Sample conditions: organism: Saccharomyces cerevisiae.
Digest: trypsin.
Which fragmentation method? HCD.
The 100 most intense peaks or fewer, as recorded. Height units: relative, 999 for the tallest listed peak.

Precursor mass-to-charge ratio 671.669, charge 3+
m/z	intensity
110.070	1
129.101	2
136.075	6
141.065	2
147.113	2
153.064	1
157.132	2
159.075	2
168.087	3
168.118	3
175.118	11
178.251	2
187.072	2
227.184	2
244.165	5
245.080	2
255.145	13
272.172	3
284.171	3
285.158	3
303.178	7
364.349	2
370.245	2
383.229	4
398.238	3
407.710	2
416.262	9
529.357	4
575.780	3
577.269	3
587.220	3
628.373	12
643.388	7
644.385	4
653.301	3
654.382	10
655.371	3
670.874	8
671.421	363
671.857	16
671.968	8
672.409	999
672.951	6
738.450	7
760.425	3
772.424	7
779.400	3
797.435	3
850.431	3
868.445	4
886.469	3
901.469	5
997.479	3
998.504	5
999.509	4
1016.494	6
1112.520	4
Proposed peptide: LIHGTSTSAEDEENIIQR
Certainty: 90%
PTMs: none
Formula: C83H137N25O33
Bonds covered: 8 of 17
Observed mass: 2011.985 Da
What each peak is: y1 175.118; y3 416.262; y5 643.388; y2 303.178; y6 772.424; y8 1016.494; y8-H2O 998.504; y7 901.469; b11 1112.520; b9 868.445; y8-H2O 13C 999.509; b10 997.479; b8-H2O 779.400; b9-H2O 850.431; H immonium 110.070